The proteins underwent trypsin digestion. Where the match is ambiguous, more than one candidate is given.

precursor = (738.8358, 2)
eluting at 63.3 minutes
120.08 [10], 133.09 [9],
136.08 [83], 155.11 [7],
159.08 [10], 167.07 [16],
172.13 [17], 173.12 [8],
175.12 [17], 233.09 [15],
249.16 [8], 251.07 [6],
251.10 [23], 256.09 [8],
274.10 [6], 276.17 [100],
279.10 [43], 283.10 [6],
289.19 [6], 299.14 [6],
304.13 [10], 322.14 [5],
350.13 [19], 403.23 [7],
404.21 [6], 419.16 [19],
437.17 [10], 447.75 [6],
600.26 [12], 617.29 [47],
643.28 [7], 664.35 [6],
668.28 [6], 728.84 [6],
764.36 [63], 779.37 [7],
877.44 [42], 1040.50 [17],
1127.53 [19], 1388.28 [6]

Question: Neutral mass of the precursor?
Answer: With 1.00728 as the proton mass, (m/z − 1.00728) × 2 = 1475.657 Da.

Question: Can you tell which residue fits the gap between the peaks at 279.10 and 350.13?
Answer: The gap equals 71.03 and corresponds to alanine (A), which has a residue mass of 71.04.

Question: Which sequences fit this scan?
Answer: YDASYIFPEDTR
Confidence in the match: 99%

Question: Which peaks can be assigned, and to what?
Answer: 175.12 y1, 276.17 y2, 617.29 y5, 764.36 y6, 877.44 y7, 1040.50 y8, 1127.53 y9, 279.10 b2, 350.13 b3, 437.17 b4, 600.26 y5-NH3, 419.16 b4-H2O, 251.10 a2, 322.14 a3, 159.08 int. AS, 256.09 int. DAS-H2O, 274.10 int. DAS, 120.08 immonium F, 136.08 immonium Y

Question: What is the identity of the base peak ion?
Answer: That's y2 at m/z 276.17, in other words the last 2 residues (TR), charge 1+.